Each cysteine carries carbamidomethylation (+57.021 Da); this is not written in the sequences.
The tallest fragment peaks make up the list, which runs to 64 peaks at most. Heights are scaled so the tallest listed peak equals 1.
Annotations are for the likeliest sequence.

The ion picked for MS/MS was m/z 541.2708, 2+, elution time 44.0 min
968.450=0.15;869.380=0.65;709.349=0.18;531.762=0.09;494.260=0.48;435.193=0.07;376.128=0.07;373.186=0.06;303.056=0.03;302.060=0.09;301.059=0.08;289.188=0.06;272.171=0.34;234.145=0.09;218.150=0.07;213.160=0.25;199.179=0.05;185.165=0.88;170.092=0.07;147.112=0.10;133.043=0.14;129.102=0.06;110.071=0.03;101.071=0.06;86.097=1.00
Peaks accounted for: imm L/I at 86.097, imm Q at 101.071, y1-H2O at 129.102, imm C(cam) at 133.043, y1 at 147.112, a2 at 185.165, b2 at 213.160, y2 at 234.145, b3 at 373.186, int. CSQ at 376.128, y7^2 at 435.193, y4 at 494.260, y6 at 709.349, y7 at 869.380, y8 at 968.450
ID: IVCSQPYSK - secure, 99%
PTMs: only the fixed ones
Chemical formula: C47H76N12O15S
Calculated monoisotopic mass: 1080.5274 Da
Precursor mass error: -0.3 ppm
Matched intensity: 82%
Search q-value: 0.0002
Source protein: DNA repair protein XRCC1 (XRCC1, P18887)
Location: 130-138
Organism: Homo sapiens
Neutral mass: 1080.527 Da
Stretches of unproven order: S4-Q5, P6-Y7

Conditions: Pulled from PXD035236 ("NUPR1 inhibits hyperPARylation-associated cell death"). Source organism: Homo sapiens. Conditions of this sample: strain: MiaPaCa-2; material: cell lysate immunoprecipitate; genotype: Flag-NUPR1 overexpression; treatment: control (complete DMEM); time: 24 h; extract: anti-Flag immunoprecipitation. Protein digestion was performed with trypsin. Mass spectrometer: Q Exactive Plus. Fragmentation method: HCD.